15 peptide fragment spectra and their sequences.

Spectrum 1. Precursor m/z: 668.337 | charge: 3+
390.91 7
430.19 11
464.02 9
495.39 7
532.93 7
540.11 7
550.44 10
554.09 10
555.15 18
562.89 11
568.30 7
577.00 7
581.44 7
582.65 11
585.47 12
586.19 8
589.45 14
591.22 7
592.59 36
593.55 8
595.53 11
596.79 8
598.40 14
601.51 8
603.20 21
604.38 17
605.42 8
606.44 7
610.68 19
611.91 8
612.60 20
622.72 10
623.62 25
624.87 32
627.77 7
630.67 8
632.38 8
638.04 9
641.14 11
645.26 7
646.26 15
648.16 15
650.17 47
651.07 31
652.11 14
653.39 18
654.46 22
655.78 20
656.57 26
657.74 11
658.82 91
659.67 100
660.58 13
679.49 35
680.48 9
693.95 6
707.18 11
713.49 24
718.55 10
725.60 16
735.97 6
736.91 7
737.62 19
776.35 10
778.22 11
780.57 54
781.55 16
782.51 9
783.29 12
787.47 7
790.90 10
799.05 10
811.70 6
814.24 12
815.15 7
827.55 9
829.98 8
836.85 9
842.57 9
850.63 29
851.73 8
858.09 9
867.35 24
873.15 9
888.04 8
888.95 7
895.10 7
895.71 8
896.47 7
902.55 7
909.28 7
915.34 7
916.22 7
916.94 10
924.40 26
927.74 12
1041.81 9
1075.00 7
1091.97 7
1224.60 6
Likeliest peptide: GVNPWIEVDGGVTPSNAYK
Confidence in the match: fairly confident
PTMs: none
Molecular formula: C90H135N23O29
Source protein: ribulose-phosphate 3-epimerase (SELMODRAFT_154018, D8S0X1)
Position in protein: 226-244
Species: Selaginella moellendorffii
Measured neutral mass: 2001.989 Da
Stretches of unproven order: G1-W5, I6-V8, D9-G11, P14-S15, N16-K19
Labelled peaks:
495.39 y4
679.49 y6 +PS
780.57 y7 +T
555.15 y11^2
725.60 y14^2 +IEV
562.89 b11^2
612.60 b12^2 +V
680.48 y6 M+1
781.55 y7 M+1

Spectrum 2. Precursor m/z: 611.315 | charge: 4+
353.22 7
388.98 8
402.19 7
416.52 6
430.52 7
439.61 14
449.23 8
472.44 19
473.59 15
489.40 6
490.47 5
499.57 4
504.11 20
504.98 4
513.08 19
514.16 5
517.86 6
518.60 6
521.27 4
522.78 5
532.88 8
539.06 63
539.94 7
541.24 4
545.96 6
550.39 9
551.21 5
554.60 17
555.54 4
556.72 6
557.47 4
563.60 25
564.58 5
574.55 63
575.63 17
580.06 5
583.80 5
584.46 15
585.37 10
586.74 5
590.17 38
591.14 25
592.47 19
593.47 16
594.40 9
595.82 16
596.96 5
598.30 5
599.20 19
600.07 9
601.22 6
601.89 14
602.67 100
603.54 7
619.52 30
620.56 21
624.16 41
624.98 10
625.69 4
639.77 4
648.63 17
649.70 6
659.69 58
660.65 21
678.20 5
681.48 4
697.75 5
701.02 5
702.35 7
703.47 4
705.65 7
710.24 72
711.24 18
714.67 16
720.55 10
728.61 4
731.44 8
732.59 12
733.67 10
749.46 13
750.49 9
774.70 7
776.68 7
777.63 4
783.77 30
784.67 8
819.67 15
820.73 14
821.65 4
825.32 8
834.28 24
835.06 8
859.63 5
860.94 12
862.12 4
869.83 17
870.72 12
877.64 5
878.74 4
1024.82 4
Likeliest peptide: FHVHALATFTAVGM[Oxidation]QLAHYSPK
Confidence in the match: confident
PTMs: oxidation on M14
Molecular formula: C113H168N30O29S
Measured neutral mass: 2441.231 Da
Stretches of unproven order: F1-H4, G13-M14, Q15-L16, A17-K22
Labelled peaks:
702.35 y6
472.44 y8^2 +QL
574.55 y10^2 +GM[Oxidation]
624.16 y11^2 +V
659.69 y12^2 +A
710.24 y13^2 +T
783.77 y14^2 +F
834.28 y15^2 +T
869.83 y16^2 +A
521.27 b4
592.47 b5 +A
648.63 b12^2
703.47 y6 M+1

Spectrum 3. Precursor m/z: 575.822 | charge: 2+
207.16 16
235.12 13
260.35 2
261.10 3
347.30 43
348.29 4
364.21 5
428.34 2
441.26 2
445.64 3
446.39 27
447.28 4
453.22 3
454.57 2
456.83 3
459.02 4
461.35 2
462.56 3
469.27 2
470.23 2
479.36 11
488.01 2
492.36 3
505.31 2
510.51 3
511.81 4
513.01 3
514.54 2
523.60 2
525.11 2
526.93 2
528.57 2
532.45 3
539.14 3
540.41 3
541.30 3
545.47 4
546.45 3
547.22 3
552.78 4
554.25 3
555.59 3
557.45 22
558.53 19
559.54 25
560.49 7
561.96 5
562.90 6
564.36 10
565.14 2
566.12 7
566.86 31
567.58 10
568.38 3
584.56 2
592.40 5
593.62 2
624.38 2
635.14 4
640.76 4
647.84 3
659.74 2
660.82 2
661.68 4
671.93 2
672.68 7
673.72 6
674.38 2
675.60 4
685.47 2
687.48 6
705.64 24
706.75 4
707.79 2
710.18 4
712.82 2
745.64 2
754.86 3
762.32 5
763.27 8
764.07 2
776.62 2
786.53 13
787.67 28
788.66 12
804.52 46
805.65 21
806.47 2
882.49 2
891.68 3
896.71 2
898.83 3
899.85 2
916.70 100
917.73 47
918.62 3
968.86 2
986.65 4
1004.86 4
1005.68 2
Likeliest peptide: SFEDLLVSLK
Confidence in the match: confident
PTMs: none
Molecular formula: C53H87N11O17
Measured neutral mass: 1149.629 Da
Stretches of unproven order: S1-F2, L9-K10
Labelled peaks:
260.35 y2 +LK
347.30 y3 +S
446.39 y4 +V
559.54 y5 +L
672.68 y6 +L
787.67 y7 +D
916.70 y8 +E
235.12 b2 +SF
364.21 b3 +E
479.36 b4 +D
592.40 b5 +L
705.64 b6 +L
804.52 b7 +V
891.68 b8 +S
461.35 b4-H2O
687.48 b6-H2O
786.53 b7-H2O
986.65 b9-H2O
207.16 a2
564.36 a5
566.86 parent-H2O^2
447.28 y4 M+1
560.49 y5 M+1
706.75 b6 M+1
788.66 y7 M+1
805.65 b7 M+1
917.73 y8 M+1

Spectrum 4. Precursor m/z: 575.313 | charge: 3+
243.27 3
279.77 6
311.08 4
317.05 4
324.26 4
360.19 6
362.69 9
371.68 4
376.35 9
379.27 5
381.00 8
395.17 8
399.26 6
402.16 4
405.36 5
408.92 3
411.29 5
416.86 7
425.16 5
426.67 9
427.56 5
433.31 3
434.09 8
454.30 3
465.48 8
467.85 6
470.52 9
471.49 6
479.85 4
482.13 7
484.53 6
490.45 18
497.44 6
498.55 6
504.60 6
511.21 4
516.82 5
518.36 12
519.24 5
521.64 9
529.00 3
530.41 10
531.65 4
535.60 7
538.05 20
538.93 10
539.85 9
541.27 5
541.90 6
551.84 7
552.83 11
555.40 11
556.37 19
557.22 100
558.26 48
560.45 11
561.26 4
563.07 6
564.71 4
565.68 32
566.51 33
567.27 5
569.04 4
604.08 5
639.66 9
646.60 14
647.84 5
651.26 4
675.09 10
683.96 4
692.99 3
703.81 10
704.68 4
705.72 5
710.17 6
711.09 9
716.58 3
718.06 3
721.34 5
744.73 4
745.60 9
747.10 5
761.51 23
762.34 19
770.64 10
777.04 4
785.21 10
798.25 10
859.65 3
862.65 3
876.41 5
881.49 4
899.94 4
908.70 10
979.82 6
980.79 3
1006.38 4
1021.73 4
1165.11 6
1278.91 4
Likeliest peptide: LAMVAAFGFAVQAAATGK
Confidence in the match: confident
PTMs: none
Molecular formula: C79H126N20O21S
Measured neutral mass: 1722.917 Da
Stretches of unproven order: L1-A2, M3-A6, F7-G8, A15-K18
Labelled peaks:
376.35 y4
518.36 y6 +AA
646.60 y7 +Q
745.60 y8 +V
408.92 y9^2 +A
770.64 y16^2
557.22 b6
761.51 b8 +FG
908.70 b9 +F
490.45 b10^2 +A
639.66 b13^2 +VQA
675.09 b14^2 +A
519.24 y6 M+1
558.26 b6 M+1

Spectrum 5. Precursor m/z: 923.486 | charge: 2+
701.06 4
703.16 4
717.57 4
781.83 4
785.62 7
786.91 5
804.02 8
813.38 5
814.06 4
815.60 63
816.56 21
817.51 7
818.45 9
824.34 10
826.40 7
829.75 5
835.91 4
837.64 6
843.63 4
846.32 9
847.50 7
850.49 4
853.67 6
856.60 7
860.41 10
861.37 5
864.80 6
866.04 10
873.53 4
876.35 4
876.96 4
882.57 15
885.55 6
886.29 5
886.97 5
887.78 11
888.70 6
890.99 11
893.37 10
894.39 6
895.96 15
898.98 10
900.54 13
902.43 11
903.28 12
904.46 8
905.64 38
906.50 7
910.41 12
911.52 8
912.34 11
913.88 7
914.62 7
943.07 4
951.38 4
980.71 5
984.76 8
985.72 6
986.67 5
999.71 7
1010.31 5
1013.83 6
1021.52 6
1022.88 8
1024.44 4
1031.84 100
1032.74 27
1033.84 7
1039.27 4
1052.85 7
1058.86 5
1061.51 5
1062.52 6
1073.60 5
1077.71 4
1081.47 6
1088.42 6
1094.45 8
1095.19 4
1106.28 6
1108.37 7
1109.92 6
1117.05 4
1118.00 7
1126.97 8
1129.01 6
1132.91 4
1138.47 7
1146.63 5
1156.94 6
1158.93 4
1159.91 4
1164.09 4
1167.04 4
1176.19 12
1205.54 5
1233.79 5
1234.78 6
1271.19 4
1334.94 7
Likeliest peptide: AVEVLTSM[Oxidation]AIPVELSDR
Confidence in the match: fairly confident
PTMs: oxidation on M8
Molecular formula: C79H136N20O28S
Measured neutral mass: 1844.957 Da
Stretches of unproven order: A1-S7, M8-I10, P11-R17
Labelled peaks:
815.60 y7
1146.63 y10 +M[Oxidation]AI
1031.84 b10
910.41 y8-H2O
900.54 b9-H2O
816.56 y7 M+1
911.52 y8-H2O M+1
1032.74 b10 M+1

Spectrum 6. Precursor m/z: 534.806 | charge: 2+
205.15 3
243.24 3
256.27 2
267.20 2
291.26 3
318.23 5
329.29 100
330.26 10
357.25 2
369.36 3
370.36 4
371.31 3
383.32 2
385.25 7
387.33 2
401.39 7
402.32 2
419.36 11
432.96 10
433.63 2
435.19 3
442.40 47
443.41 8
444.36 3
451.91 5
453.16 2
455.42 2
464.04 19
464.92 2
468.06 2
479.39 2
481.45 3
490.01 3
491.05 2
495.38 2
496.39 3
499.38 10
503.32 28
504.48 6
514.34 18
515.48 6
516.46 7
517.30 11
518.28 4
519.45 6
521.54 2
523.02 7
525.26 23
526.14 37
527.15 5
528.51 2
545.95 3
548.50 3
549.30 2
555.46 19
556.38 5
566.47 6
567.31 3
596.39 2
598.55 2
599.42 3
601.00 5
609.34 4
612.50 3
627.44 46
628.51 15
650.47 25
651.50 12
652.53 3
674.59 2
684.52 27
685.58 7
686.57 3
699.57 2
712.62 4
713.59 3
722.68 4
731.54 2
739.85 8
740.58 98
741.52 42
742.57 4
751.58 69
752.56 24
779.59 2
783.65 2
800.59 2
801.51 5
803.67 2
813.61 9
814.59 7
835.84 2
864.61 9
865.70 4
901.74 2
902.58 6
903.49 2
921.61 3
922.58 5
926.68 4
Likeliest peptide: AALEELLPGR
Confidence in the match: confident
PTMs: none
Molecular formula: C47H81N13O15
Source protein: Aspergillus nuclease S1 (SELMODRAFT_84536, D8R4E4)
Position in protein: 40-49
Species: Selaginella moellendorffii
Measured neutral mass: 1067.597 Da
Stretches of unproven order: P8-R10
Labelled peaks:
329.29 y3 +PGR
442.40 y4 +L
555.46 y5 +L
684.52 y6 +E
813.61 y7 +E
926.68 y8 +L
464.04 y8^2
499.38 y9^2 +A
256.27 b3 +AAL
385.25 b4 +E
514.34 b5 +E
627.44 b6 +L
740.58 b7 +L
496.39 b5-H2O
526.14 parent-H2O^2
443.41 y4 M+1
515.48 b5 M+1
556.38 y5 M+1
628.51 b6 M+1
685.58 y6 M+1
741.52 b7 M+1

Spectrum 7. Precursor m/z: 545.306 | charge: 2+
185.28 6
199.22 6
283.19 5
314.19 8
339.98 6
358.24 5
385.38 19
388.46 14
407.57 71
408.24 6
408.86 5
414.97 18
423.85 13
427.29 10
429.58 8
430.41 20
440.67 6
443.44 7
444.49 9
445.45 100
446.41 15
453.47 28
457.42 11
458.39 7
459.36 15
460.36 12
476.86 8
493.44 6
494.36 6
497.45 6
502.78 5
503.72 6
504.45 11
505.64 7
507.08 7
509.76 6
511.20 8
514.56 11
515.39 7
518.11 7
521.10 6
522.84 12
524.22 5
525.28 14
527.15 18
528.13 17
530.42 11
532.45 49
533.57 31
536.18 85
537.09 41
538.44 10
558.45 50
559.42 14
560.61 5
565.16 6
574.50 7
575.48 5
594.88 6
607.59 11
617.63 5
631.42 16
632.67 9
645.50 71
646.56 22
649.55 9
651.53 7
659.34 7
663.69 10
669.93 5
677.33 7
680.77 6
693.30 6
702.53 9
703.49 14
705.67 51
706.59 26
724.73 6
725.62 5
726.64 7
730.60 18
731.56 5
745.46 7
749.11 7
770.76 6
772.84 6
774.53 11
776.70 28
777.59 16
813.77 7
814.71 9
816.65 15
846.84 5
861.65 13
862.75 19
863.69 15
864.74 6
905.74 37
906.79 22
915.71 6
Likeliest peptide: ALEAFIGNVR
Confidence in the match: confident
PTMs: none
Molecular formula: C49H80N14O14
Source protein: Sialate O-acetylesterase domain-containing protein (SELMODRAFT_122285, D8SPS0)
Position in protein: 165-174
Species: Selaginella moellendorffii
Measured neutral mass: 1088.597 Da
Stretches of unproven order: A1-L2
Labelled peaks:
388.46 y3 +NVR
445.45 y4 +G
558.45 y5 +I
705.67 y6 +F
776.70 y7 +A
905.74 y8 +E
453.47 y8^2
185.28 b2 +AL
385.38 b4 +EA
532.45 b5 +F
645.50 b6 +I
702.53 b7 +G
816.65 b8 +N
915.71 b9 +V
504.45 a5
536.18 parent-H2O^2
446.41 y4 M+1
559.42 y5 M+1
646.56 b6 M+1
706.59 y6 M+1
777.59 y7 M+1
906.79 y8 M+1

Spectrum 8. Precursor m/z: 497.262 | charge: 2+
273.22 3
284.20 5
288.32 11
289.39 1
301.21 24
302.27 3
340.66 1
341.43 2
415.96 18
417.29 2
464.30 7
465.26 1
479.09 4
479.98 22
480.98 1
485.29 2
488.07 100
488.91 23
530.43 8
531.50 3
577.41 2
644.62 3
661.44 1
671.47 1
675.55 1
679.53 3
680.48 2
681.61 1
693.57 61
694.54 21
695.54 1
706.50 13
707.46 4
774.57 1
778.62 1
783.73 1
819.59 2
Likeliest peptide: YHYLEIR
Confidence in the match: confident
PTMs: none
Molecular formula: C47H68N12O12
Measured neutral mass: 992.509 Da
Stretches of unproven order: I6-R7
Labelled peaks:
288.32 y2 +IR
417.29 y3 +E
530.43 y4 +L
693.57 y5 +Y
415.96 y6^2 +H
301.21 b2 +YH
464.30 b3 +Y
577.41 b4 +L
706.50 b5 +E
284.20 b2-NH3
273.22 a2
488.07 parent-H2O^2
465.26 b3 M+1
531.50 y4 M+1
694.54 y5 M+1
707.46 b5 M+1

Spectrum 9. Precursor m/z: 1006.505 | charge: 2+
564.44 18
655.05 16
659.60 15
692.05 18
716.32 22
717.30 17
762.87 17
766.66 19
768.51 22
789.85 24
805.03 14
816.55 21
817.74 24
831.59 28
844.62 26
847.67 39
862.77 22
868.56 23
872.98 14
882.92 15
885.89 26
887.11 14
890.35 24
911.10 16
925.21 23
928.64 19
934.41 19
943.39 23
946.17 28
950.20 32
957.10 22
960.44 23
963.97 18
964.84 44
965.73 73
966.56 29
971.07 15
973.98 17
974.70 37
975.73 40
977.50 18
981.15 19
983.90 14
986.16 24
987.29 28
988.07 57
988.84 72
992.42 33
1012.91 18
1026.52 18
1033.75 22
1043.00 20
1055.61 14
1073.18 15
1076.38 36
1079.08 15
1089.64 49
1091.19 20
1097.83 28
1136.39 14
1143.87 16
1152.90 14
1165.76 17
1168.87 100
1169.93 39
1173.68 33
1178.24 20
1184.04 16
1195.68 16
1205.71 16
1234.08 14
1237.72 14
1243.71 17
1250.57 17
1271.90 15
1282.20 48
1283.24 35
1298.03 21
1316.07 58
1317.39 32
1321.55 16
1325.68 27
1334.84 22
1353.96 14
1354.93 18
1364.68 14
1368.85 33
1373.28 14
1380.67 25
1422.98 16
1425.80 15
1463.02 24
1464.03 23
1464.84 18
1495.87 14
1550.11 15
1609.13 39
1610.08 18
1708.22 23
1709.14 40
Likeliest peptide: LAMFSM[Oxidation]FGFFTQAIVTGK
Confidence in the match: fairly confident
Not ruled out: LAM[Oxidation]FSMFGFFTQAIVTGK (doubtful)
PTMs: oxidation on M6
Molecular formula: C95H142N20O24S2
Source protein: Chlorophyll a-b binding protein, chloroplastic (Lhcb2-1, D8SUF1)
Position in protein: 221-238
Species: Selaginella moellendorffii
Measured neutral mass: 2010.995 Da
Stretches of unproven order: A2-F4, G8-F9, T11-A13, T16-K18
Labelled peaks (top candidate):
817.74 y8
964.84 y9 +F
1168.87 y11 +GF
1316.07 y12 +F
1463.02 y13 +M[Oxidation]
1550.11 y14 +S
950.20 y17^2 +AMF
844.62 b7
1195.68 b10 +GFF
1495.87 b13 +TQA
1609.13 b14 +I
1708.22 b15 +V
816.55 a7
1169.93 y11 M+1
1464.03 y13 M+1
1610.08 b14 M+1

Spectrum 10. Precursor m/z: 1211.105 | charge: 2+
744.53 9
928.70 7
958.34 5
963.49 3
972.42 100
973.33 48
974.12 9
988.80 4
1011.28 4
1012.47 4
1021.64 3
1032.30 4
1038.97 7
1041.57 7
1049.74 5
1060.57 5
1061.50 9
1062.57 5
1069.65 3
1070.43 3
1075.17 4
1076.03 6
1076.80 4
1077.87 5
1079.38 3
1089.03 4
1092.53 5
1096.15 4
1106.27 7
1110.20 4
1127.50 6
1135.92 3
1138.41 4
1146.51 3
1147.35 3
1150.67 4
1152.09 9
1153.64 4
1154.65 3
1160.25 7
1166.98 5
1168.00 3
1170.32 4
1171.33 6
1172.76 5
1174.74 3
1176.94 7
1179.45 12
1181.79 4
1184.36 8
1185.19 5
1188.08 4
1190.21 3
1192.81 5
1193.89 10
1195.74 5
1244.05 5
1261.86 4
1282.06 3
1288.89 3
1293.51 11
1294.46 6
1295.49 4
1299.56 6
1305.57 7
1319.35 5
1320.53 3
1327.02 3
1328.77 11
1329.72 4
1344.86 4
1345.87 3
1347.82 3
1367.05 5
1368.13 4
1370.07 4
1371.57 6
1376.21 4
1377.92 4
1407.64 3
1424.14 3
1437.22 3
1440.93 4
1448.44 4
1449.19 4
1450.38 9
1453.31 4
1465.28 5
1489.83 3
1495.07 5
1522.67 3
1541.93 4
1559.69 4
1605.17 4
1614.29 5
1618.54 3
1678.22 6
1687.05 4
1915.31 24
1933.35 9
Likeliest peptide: M[Oxidation]PYVPGFESAGEVIAIGPGVTDAK
Confidence in the match: fairly confident
PTMs: oxidation on M1
Molecular formula: C109H169N25O35S
Measured neutral mass: 2420.195 Da
Stretches of unproven order: M1-V4, P5-I14, A15-I16, G17-K24
Labelled peaks:
744.53 y8
928.70 y10 +AI
1915.31 y20

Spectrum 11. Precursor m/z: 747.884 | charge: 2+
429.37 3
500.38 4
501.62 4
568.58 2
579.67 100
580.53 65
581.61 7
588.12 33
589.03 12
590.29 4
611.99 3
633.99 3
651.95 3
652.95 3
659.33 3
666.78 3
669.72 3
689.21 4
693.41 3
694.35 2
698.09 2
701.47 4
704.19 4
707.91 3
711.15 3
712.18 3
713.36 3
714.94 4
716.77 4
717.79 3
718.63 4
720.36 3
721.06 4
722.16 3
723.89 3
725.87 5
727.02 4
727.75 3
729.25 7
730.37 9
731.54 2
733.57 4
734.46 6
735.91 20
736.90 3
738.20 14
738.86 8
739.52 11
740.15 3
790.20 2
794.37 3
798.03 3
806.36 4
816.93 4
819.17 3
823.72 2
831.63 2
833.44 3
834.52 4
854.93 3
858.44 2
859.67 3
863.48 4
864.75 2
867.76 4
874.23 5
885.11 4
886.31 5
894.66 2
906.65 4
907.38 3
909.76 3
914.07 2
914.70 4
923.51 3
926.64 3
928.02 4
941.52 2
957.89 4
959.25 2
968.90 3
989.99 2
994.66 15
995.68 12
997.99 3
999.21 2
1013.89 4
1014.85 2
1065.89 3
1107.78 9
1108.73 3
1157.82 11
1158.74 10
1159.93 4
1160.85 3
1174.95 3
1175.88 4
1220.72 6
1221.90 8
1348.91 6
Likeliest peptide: RVEDSFMEILQK
Confidence in the match: fairly confident
PTMs: none
Molecular formula: C65H107N17O21S
Measured neutral mass: 1493.753 Da
Stretches of unproven order: R1-D4, S5-F6, M7-E8
Labelled peaks:
500.38 b4
734.46 b6 +SF
994.66 b8 +ME
1107.78 b9 +I
1220.72 b10 +L
1348.91 b11 +Q
1221.90 y10-H2O
1108.73 b9 M+1

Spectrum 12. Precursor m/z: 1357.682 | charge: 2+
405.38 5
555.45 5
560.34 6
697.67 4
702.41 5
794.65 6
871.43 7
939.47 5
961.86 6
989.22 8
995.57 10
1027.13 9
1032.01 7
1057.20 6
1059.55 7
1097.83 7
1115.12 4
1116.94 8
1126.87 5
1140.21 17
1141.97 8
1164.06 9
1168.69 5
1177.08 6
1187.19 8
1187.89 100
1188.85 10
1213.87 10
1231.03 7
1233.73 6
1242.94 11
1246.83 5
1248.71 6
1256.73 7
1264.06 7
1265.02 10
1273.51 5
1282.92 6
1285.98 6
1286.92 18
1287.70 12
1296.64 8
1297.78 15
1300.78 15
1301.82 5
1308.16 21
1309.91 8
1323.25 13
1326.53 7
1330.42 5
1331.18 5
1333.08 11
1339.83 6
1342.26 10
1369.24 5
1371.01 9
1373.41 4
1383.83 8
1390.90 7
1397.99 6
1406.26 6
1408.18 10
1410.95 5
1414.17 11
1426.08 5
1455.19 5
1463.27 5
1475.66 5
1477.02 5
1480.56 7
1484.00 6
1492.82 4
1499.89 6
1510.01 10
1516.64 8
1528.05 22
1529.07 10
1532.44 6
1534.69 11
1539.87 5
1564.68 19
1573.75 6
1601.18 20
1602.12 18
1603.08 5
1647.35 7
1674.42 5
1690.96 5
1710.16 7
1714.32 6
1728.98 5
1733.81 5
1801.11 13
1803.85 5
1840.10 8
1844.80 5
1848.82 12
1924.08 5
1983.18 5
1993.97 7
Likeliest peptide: GANSVEGVEASLWQVPETLSEDVLGK
Confidence in the match: fairly confident
PTMs: none
Molecular formula: C118H188N30O43
Source protein: NAD(P)H dehydrogenase (quinone) (SELMODRAFT_151339, D8RPY6)
Position in protein: 26-51
Species: Selaginella moellendorffii
Measured neutral mass: 2713.349 Da
Stretches of unproven order: G1-A10, P16-E17, T18-K26
Labelled peaks:
961.86 y9
1187.89 y11 +PE
1286.92 y12 +V
1601.18 y14 +WQ
1714.32 y15 +L
1801.11 y16 +S
1300.78 b13
1528.05 b15 +QV
1397.99 y13-NH3
1983.18 y18-H2O
697.67 b8-NH3
1097.83 b12-NH3
1282.92 b13-H2O
1410.95 b14-H2O
1510.01 b15-H2O
1188.85 y11 M+1
1301.82 b13 M+1
1529.07 b15 M+1
1602.12 y14 M+1

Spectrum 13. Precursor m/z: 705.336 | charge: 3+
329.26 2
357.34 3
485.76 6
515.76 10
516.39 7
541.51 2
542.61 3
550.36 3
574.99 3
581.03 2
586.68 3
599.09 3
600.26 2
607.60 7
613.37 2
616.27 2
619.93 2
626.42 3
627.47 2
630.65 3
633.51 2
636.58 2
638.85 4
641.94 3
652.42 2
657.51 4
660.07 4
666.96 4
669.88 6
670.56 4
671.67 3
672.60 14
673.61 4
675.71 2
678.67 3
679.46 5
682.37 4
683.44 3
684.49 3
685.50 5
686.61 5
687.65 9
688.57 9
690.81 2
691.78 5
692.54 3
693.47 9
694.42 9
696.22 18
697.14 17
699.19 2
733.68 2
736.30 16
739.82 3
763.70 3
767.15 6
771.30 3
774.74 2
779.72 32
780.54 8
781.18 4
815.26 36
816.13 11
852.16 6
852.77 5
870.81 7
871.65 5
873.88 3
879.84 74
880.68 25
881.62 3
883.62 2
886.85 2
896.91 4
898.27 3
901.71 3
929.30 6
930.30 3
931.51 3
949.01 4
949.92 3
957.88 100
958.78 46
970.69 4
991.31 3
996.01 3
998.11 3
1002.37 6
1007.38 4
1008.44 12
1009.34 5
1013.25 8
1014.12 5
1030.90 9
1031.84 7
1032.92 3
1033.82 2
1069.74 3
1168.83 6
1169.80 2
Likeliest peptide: VTGVEASAWNEPVHEGFER
Confidence in the match: confident
PTMs: none
Molecular formula: C93H136N26O31
Measured neutral mass: 2112.986 Da
Stretches of unproven order: G3-V4, A8-R19
Labelled peaks:
736.30 y12^2
779.72 y13^2 +S
815.26 y14^2 +A
879.84 y15^2 +E
957.88 y17^2 +GV
1008.44 y18^2 +T
672.60 y18^3
357.34 b4

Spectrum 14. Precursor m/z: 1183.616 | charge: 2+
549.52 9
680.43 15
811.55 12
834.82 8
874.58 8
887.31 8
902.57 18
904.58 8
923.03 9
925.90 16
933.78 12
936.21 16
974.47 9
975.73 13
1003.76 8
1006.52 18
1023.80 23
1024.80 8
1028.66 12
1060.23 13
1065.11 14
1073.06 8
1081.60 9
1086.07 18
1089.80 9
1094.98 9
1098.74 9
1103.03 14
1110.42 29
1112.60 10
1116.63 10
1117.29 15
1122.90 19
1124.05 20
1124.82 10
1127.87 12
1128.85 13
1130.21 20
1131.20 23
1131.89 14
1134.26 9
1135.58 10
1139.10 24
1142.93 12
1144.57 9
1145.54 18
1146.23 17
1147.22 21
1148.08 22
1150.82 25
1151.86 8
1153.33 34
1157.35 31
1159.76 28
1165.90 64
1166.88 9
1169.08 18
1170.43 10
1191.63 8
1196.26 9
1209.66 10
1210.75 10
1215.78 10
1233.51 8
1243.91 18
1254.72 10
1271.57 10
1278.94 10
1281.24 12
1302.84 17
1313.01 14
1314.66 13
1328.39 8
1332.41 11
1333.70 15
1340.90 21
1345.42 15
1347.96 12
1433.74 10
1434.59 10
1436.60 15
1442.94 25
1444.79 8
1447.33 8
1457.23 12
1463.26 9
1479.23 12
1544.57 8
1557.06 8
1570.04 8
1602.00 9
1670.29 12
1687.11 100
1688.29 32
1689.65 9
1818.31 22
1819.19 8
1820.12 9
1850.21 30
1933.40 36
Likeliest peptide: AAQVFYPASEQQIVDAVAFGVR
Confidence in the match: fairly confident
PTMs: none
Molecular formula: C108H164N28O32
Measured neutral mass: 2365.217 Da
Stretches of unproven order: A1-F5, P7-I13, D15-V17, A18-R22
Labelled peaks:
549.52 y5
834.82 y8 +DAV
933.78 y9 +V
1687.11 y16
1850.21 y17 +Y
925.90 y17^2
680.43 b6
1433.74 b13
1302.84 y12 or b12-H2O
1434.59 b13 M+1
1688.29 y16 M+1

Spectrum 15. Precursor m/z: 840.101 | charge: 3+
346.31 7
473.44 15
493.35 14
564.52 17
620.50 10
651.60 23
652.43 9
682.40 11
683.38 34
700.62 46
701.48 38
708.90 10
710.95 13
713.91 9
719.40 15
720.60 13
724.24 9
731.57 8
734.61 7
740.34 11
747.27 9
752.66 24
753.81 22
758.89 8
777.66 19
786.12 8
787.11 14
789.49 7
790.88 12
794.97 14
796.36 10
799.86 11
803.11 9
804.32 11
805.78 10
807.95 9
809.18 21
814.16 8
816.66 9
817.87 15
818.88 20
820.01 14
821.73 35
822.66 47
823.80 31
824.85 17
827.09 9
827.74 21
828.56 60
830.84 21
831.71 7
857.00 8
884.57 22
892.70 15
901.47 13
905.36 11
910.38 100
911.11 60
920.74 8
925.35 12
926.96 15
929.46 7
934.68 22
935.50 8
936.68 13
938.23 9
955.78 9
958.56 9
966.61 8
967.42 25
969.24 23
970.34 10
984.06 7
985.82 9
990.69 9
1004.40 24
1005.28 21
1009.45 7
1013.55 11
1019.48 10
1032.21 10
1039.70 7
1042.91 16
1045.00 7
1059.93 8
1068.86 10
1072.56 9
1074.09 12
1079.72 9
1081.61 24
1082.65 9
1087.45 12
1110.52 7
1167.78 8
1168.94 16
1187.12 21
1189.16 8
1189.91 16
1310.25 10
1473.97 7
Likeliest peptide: DAANSQIPPPVFTVSELTSAFQAK
Confidence in the match: fairly confident
PTMs: none
Molecular formula: C113H176N28O37
Measured neutral mass: 2517.281 Da
Stretches of unproven order: D1-Q6, P8-V14, S15-E16, Q22-K24
Labelled peaks:
346.31 y3 +QAK
493.35 y4 +F
564.52 y5 +A
651.60 y6 +S
752.66 y7 +T
1081.61 y10 +SEL
910.38 y17^2
966.61 y18^2 +I
700.62 b7
827.74 b16^2
934.68 b18^2 +LT
1087.45 b21^2 +SAF
734.61 y7-H2O
652.43 y6 M+1
1082.65 y10 M+1

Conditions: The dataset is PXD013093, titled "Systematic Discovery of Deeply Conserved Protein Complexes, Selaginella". The material is from Selaginella moellendorffii. Digestion protease: trypsin. Instrument used: Orbitrap Fusion Lumos. The fragment scans are low resolution (about ±0.5 m/z).